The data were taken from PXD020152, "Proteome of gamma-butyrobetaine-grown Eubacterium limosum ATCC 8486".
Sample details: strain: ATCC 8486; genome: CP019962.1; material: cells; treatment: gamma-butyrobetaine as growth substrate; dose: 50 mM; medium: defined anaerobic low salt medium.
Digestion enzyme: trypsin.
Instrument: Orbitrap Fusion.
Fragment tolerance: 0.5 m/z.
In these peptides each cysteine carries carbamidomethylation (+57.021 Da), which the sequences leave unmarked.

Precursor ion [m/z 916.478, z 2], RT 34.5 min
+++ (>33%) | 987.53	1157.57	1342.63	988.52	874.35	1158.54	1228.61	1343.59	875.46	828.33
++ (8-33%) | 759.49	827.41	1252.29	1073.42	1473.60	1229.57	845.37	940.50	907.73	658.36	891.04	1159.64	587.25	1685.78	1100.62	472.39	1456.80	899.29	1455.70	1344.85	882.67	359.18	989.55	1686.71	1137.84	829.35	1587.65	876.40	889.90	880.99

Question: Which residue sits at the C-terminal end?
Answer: K (lysine).

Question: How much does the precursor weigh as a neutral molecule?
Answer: Neutral mass = 2 × (m/z − 1.00728) = 1830.941 Da.

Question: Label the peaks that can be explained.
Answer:
| m/z | ion |
|---|---|
| 359.18 | y3+ +IVK |
| 472.39 | y4+ +I |
| 759.49 | y7+ +GDD |
| 874.35 | y8+ +D |
| 987.53 | y9+ +L |
| 1100.62 | y10+ +I |
| 1157.57 | y11+ +G |
| 1228.61 | y12+ +A |
| 1342.63 | y13+ +N |
| 1455.70 | y14+ +I |
| 845.37 | b9+ |
| 1073.42 | b11+ +LD |
| 1473.60 | b15+ |
| 1685.78 | b17+ +IV |
| 658.36 | b7-NH3+ |
| 827.41 | b9-H2O+ |
| 940.50 | b10-H2O+ |
| 587.25 | y5+ or b6-NH3+ |
| 828.33 | b9-NH3+ or y16-H2O++ |
| 907.73 | precursor-H2O++ |
| 875.46 | y8+ 13C |
| 988.52 | y9+ 13C |
| 1158.54 | y11+ 13C |
| 1229.57 | y12+ 13C |
| 1343.59 | y13+ 13C |
| 1686.71 | b17+ 13C |

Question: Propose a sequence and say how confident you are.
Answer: GTSMINAGILDGDDIIVK (prob. 99%)

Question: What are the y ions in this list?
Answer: y3, y4, y7, y8, y9, y10, y11, y12, y13 and y14.

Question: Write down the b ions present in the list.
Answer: b9, b11, b15 and b17.

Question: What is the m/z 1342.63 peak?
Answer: The peak at m/z 1342.63 is the ion y13+, which here means the last 13 residues (NAGILDGDDIIVK), charge 1+.